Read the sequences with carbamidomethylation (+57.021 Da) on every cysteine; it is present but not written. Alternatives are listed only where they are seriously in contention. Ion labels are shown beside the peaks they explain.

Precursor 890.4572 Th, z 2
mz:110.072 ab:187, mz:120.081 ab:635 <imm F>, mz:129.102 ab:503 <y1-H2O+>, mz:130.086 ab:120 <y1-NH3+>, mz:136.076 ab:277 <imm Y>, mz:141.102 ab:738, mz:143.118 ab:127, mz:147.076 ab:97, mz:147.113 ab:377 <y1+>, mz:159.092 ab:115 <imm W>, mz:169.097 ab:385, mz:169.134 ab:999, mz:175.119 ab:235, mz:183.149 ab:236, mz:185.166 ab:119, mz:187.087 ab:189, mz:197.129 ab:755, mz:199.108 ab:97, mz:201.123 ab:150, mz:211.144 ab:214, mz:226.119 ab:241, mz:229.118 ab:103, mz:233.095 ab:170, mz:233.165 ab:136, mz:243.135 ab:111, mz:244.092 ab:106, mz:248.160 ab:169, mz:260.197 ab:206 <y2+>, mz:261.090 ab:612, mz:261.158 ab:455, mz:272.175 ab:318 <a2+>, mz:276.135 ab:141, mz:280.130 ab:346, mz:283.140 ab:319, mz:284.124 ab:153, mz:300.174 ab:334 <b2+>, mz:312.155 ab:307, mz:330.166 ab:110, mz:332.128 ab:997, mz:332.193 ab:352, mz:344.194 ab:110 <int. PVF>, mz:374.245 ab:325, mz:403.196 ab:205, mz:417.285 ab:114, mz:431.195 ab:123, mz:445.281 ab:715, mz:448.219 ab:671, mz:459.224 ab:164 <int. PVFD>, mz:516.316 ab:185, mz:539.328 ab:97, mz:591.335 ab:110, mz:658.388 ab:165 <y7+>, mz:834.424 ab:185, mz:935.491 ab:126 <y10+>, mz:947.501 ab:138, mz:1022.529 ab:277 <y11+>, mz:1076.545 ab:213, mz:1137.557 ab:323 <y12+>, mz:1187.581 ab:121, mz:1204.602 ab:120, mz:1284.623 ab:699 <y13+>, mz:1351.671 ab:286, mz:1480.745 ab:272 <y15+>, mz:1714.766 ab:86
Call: IWPVFDSGGYGNGAVLK (99%)
Modifications: none | Theoretical neutral mass: 1778.8992 Da | Precursor mass error: +0.4 ppm | Backbone bonds with an ion: 8 of 16 | Precursor neutral mass: 1778.900 Da

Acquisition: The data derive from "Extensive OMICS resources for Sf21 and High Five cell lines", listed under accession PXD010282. Species in the dataset: Spodoptera frugiperda and Trichoplusia ni. Sample details: strain: Sf21; material: cells; extract: tryptic peptides, high pH reversed-phase prefractionated; method: MaxQuant Andromeda peak list, HCD FTMS. Peptides were generated by digestion with trypsin. Where isotope peaks gave a fragment's charge, it was converted to its singly charged m/z.